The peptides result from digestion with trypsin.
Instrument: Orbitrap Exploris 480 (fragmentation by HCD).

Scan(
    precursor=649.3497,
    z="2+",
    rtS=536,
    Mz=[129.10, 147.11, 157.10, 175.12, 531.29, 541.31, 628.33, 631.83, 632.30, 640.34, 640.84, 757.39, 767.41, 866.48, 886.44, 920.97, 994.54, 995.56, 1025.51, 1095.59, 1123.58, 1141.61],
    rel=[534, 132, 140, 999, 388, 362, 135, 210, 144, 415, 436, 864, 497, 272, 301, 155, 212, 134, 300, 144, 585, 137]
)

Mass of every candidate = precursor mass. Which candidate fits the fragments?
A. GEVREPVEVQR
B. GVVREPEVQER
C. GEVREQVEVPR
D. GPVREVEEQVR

Choose B, GVVREPEVQER.

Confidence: almost certain
Ion assignments: 175.12 y1, 531.29 y4, 757.39 y6, 886.44 y7, 1141.61 y9, 157.10 b2, 541.31 b5, 767.41 b7, 866.48 b8, 994.54 b9, 1123.58 b10, 1025.51 y8-NH3, 129.10 a2, 1095.59 a10, 640.34 prec-H2O++, 640.84 prec-NH3++